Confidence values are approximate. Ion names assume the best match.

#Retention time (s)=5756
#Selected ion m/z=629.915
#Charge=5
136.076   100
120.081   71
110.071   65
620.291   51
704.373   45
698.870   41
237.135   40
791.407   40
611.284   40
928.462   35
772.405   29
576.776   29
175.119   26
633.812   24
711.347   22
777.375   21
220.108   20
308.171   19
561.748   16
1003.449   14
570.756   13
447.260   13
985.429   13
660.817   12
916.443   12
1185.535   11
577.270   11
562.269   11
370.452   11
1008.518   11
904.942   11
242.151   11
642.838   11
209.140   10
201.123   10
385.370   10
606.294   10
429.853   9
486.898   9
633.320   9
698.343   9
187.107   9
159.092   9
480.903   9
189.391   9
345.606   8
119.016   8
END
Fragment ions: 110.07 (imm. H) | 120.08 (imm. F) | 136.08 (imm. Y) | 175.12 (y1) | 187.11 (internal SV) | 201.12 (internal VT) | 209.14 (a2) | 237.14 (b2) | 242.15 (internal LQ) | 308.17 (b3) | 576.78 (b12(2+)) | 611.28 (b13-H2O(2+)) | 620.29 (b13(2+)) | 633.32 (y11-H2O(2+)) | 633.81 (y11-NH3(2+)) | 660.82 (b14-H2O(2+)) | 698.87 (y12(2+)) | 704.37 (y6) | 711.35 (b15-H2O(2+)) | 772.41 (y13(2+)) | 791.41 (y7) | 928.46 (y8)
Likeliest peptide: VHAVDRDTGSGGSVTYFLQNLHSPFAVDR 90%
Theoretical neutral mass: 3144.5377 Da
Protein: Cadherin-related family member 1 (CDHR1, Q96JP9)
Neutral mass: 3144.539 Da

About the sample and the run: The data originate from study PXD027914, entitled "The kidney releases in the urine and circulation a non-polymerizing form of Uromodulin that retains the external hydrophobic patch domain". The biological material was derived from Homo sapiens. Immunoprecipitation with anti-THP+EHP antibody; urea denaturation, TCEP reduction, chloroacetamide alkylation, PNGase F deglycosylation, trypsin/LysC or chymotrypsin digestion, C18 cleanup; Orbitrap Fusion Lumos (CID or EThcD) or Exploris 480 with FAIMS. Recorded for this sample: material: urine; method: Orbitrap Exploris 480, FAIMS 3 compensation voltages, 180 min gradient. Enzymatic digestion was performed using trypsin. The method of fragmentation was HCD.